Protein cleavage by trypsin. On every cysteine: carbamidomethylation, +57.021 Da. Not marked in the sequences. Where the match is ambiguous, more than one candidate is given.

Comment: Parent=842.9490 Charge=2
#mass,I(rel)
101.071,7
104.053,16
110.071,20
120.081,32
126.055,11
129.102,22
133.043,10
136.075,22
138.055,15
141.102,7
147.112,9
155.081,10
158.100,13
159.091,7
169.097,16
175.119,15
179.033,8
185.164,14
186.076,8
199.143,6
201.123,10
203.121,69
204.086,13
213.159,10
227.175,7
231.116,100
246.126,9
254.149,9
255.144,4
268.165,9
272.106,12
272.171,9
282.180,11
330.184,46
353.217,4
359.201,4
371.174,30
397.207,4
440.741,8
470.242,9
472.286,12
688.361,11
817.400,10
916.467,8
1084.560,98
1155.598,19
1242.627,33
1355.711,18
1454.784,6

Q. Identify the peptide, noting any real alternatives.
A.
1. MVVLSAPAVESELSPR | very strong

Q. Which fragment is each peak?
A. imm. M at 104.053, internal-AP-28 at 141.102, internal-AP at 169.097, y(1) at 175.119, internal-VL-28 at 185.164, internal-VV at 199.143, internal-LS at 201.123, a(2) at 203.121, internal-VL at 213.159, b(2) at 231.116, y(2)-17 at 255.144, internal-PAV at 268.165, y(2) at 272.171, b(3) at 330.184, y(3) at 359.201, internal-PAVE at 397.207, y(4) at 472.286, y(6) at 688.361, y(7) at 817.400, y(8) at 916.467, b(11) at 1084.560, y(11) at 1155.598, y(12) at 1242.627, y(13) at 1355.711, y(14) at 1454.784

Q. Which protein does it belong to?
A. Murinoglobulin-1 (Mug1, Q03626), residues 694 to 709.